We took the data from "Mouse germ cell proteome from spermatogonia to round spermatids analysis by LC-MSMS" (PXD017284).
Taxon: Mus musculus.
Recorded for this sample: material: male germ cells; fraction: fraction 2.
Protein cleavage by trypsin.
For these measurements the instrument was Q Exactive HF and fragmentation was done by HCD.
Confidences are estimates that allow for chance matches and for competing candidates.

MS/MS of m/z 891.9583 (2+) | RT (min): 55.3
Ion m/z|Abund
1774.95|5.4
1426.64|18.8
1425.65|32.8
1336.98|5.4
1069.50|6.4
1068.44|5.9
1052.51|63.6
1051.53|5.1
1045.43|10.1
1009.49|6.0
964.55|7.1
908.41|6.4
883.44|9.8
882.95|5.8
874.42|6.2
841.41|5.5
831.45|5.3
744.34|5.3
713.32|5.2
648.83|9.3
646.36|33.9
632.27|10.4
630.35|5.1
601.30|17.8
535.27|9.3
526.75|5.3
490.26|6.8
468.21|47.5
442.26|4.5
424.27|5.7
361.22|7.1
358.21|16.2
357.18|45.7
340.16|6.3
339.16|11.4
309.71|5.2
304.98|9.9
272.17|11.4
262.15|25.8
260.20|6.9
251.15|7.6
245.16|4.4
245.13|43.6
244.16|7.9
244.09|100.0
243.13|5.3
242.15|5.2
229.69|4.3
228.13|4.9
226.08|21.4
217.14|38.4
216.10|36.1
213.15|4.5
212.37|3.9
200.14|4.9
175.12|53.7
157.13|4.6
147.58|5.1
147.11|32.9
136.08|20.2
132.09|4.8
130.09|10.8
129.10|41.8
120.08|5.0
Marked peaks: 175.12 (y1 +R) | 262.15 (y2 +S) | 361.22 (y3 +V) | 490.26 (y4 +E) | 646.36 (y5 +R) | 535.27 (y9(2+)) | 648.83 (y11(2+) +NI) | 245.13 (b2 +MI) | 358.21 (b3 +L) | 601.30 (b5 +EN) | 841.41 (y7-NH3) | 1051.53 (y9-H2O) | 1052.51 (y9-NH3) | 526.75 (y9-NH3(2+)) | 217.14 (a2) | 882.95 (precursor-H2O(2+)) | 883.44 (precursor-NH3(2+)) | 339.16 (int LEN-H2O) | 357.18 (int LEN)
Candidate peptides:
#1 MILENIPNPDREVSR (0.99)
Modified residues: none; Molecular formula: C75H127N23O25S; Mass error: -4.1 ppm; Species: Mus musculus; Neutral mass: 1781.902 Da; Stretches of unproven order: M1-I2, P7-D10